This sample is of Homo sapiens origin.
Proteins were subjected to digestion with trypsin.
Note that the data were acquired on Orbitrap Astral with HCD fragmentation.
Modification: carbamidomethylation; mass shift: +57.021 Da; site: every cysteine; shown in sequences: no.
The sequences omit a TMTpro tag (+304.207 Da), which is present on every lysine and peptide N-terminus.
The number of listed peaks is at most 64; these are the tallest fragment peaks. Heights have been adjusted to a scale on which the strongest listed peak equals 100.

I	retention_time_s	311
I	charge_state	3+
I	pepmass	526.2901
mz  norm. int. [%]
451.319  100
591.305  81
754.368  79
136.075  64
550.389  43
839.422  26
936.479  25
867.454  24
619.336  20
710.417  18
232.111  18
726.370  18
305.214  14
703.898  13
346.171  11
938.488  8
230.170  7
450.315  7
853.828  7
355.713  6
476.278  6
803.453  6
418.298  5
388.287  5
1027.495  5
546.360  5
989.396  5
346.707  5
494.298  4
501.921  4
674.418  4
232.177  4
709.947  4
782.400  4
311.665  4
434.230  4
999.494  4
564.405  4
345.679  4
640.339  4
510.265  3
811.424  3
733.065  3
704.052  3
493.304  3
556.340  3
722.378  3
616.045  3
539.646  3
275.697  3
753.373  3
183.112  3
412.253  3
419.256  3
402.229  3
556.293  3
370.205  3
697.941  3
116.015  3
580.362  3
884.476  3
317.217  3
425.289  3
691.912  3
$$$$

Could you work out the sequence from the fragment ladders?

Converting the precursor at m/z 526.2901 (3+) to neutral mass gives 1575.848 Da.

Take water plus a proton (19.018) as the start and read the y series from the C-terminus:
y1 451.319: +432.301 = K(+304.21)
y2 550.389: +99.070 = V
y3 710.417: +160.028 = C(+57.02)
Last y ion to MH+: 866.44 = residues not identified by this step

We read the b series from the N-terminus, starting from a proton (1.007):
b1 419.256: +418.249 = N with the terminal +304.21
b2 476.278: +57.022 = G
b3 591.305: +115.027 = D
b4 754.368: +163.063 = Y
b5 867.454: +113.086 = L/I
The gap from the last b ion to the whole peptide (MH+, less water) is 691.39, which corresponds to residues not identified by this step

We match the spectrum to NGDYLCVK, calculated mass 1575.858 Da. Telling L from I takes more than these masses.

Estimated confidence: firm, 99%
What each peak is:
mz,ion
136.08,Y immonium
275.70,y_2++
305.21,whole tag
355.71,y_3++
412.25,y_4++
419.26,b_1
451.32,y_1
476.28,b_2
550.39,y_2
591.31,b_3
710.42,y_3
726.37,a_4
754.37,b_4
867.45,b_5